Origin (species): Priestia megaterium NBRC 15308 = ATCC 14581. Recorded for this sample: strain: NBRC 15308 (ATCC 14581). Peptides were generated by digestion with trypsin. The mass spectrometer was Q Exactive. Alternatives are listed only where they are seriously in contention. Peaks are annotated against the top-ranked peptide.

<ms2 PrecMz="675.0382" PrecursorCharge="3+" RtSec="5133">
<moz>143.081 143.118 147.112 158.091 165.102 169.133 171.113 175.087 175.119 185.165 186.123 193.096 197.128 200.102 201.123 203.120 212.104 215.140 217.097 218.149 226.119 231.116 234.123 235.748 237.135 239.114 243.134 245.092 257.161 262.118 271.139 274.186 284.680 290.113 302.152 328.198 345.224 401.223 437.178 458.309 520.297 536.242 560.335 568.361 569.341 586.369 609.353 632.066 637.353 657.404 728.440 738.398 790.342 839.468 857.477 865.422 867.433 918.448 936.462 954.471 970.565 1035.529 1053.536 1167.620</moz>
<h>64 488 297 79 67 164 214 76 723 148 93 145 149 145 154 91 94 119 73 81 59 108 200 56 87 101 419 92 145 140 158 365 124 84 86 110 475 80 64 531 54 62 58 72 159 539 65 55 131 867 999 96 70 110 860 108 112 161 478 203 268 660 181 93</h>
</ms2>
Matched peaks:
ion	m/z
y1	175.119
y2	274.186
y3	345.224
y4	458.309
y5	586.369
y6	657.404
y7	728.440
y8	857.477
y9	970.565
b2	171.113
b3	302.152
b4	401.223
b6	637.353
b7	738.398
b8	867.433
b9	954.471
b10	1053.536
y1-NH3	158.091
y2-NH3	257.161
y3-NH3	328.198
y5-NH3	569.341
y8-H2O	839.468
b9-H2O	936.462
b10-H2O	1035.529
a2	143.118
a6	609.353
int AA	143.081
int AQ	200.102
int VM-CO	203.120
int LE-CO	215.140
int VM	231.116
int VH	237.135
int HT	239.114
int LE	243.134
int AAQ	271.139
Sequence: AVMVVHTESVLEAAQLAVR, probability 99%
Molecular formula: C88H151N25O27S; Calculated mass: 2022.0932 Da; Error: -0.2 ppm; Share of listed intensity explained: 77%; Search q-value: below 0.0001; From protein: Phosphate butyryltransferase (ptb, A0A0B6AJ28); Protein positions: 68-86; Taxon: Priestia megaterium